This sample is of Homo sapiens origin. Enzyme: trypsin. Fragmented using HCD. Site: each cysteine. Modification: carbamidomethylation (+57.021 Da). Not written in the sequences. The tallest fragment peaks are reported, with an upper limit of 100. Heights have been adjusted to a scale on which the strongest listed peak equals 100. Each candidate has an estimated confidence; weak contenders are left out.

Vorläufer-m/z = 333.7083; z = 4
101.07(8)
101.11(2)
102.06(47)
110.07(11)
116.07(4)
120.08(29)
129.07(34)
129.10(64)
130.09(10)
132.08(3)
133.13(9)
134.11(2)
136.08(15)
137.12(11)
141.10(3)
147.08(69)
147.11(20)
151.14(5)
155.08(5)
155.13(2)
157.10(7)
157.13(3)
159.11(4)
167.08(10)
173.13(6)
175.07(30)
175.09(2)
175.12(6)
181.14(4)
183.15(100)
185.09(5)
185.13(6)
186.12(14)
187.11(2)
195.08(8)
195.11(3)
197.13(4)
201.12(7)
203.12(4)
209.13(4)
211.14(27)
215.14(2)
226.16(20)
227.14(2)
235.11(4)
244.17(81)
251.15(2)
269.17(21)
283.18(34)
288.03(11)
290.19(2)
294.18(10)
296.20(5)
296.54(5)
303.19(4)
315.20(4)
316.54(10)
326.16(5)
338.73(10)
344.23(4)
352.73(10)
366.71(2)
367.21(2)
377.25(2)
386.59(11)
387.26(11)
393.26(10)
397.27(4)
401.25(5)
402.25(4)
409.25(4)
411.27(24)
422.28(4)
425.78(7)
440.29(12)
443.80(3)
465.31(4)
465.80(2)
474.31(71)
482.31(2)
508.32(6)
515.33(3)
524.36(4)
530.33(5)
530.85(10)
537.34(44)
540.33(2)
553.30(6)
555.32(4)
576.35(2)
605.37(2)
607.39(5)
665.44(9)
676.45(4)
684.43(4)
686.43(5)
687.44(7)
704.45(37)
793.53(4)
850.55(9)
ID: SSPLPGKKPPVPK (99%)
Calculated monoisotopic mass: 1330.7973 Da; Intensity explained: 49%
Peak assignments: y2 at 244.17; y9++ at 474.31; a2 at 147.08; y1-H2O at 129.10; y5 at 537.34; internal PGK at 283.18; b2 at 175.07; internal PGKK at 411.27; y5++ at 269.17; y1 at 147.11; y2-H2O at 226.16; y4 at 440.29; y11+++ at 386.59; y9+++ at 316.54; y1-NH3 at 130.09; y10++ at 530.85; internal PPV at 294.18; y8 at 850.55; y6 at 665.44; y8++ at 425.78; internal PGKKP at 508.32; y4-H2O at 422.28; y7++ at 397.27; y7 at 793.53; y2-NH3 at 227.14; immonium K at 101.11; y11++++ at 290.19; y9-NH3++ at 465.80